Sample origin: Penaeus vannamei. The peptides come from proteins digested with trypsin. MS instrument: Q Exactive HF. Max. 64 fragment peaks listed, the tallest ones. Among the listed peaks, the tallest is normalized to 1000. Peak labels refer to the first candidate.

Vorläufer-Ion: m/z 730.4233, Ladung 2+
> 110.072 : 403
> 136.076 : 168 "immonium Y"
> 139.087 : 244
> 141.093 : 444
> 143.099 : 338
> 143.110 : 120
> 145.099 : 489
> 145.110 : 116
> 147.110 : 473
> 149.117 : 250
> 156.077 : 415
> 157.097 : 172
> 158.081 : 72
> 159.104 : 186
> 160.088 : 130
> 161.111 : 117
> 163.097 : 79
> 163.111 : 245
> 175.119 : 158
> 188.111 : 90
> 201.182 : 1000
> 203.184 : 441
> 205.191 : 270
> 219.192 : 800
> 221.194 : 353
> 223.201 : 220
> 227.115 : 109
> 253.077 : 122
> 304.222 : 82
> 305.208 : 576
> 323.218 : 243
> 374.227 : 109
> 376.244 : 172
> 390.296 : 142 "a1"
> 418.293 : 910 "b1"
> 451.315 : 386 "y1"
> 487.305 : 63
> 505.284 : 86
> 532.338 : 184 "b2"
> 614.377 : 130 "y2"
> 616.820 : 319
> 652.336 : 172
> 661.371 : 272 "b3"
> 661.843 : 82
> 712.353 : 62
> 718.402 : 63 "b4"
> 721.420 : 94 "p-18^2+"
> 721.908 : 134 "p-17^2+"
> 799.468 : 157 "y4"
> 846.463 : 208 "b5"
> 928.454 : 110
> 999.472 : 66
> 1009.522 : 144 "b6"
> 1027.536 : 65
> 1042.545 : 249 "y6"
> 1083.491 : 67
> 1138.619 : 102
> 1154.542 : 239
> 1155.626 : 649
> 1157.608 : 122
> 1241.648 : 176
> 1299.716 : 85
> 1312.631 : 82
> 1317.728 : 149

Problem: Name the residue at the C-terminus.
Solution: K, that is, lysine.

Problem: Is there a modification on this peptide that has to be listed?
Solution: Affirmative: an iTRAQ 8-plex tag on the N-terminus and an iTRAQ 8-plex tag on K7.

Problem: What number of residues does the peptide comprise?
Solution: 7 amino acid residues.

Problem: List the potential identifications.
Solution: [iTRAQ8plex]-INEGQYK[iTRAQ8plex] [near certain]

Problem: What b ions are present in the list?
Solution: b1, b2, b3, b4, b5 and b6.

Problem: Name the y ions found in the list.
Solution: y1, y2, y4 and y6.